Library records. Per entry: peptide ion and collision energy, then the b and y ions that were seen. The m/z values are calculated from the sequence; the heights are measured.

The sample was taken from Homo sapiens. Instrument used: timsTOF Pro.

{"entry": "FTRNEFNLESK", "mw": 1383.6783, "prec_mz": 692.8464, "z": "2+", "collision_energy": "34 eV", "MZ": [234.145, 363.187, 405.224, 476.271, 519.267, 590.314, 648.310, 737.383, 795.378, 909.421, 980.468, 1022.505, 1151.548, 1237.617, 1238.580], "height": [889, 349, 635, 778, 651, 508, 143, 1000, 175, 730, 302, 317, 714, 159, 397], "ion": ["y2", "y3", "b3", "y4", "b4", "y5", "b5", "y6", "b6", "b7", "y8", "b8", "b9", "y10", "b10"]}

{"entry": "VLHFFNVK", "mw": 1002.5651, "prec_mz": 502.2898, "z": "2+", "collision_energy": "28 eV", "MZ": [350.219, 360.224, 497.287, 507.293, 654.361, 758.398, 791.420, 857.467, 904.504], "height": [260, 537, 406, 187, 1000, 333, 569, 203, 203], "ion": ["b3", "y3", "b4", "y4", "y5", "b6", "y6", "b7", "y7"]}

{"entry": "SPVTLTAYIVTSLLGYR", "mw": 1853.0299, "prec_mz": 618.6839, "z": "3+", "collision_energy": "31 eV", "MZ": [284.160, 395.204, 405.229, 508.288, 599.340, 621.372, 708.404, 809.452, 833.440, 908.520, 1184.667], "height": [641, 375, 359, 484, 766, 156, 984, 141, 859, 1000, 875], "ion": ["b3", "y3", "y7^2", "y4", "b6", "y5", "y6", "y7", "b8", "y8", "y10"]}

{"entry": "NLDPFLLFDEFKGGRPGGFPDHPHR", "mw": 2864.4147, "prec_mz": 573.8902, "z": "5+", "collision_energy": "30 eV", "MZ": [409.231, 546.290, 661.316, 693.842, 757.890, 831.424, 905.438, 953.459, 1026.993, 1116.533], "height": [573, 622, 598, 951, 622, 1000, 488, 573, 756, 841], "ion": ["y3", "y4", "y5", "y13^2", "y14^2", "y15^2", "y7", "y17^2", "y18^2", "y10"]}

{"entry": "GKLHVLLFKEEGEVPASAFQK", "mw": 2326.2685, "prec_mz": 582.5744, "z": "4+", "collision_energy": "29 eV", "MZ": [374.703, 493.277, 535.335, 580.309, 647.880, 740.912, 748.399, 761.503, 790.446], "height": [1000, 585, 509, 736, 368, 387, 462, 302, 481], "ion": ["y7^2", "y4", "b5", "y5", "b11^2", "b13^2", "y7", "b7", "b14^2"]}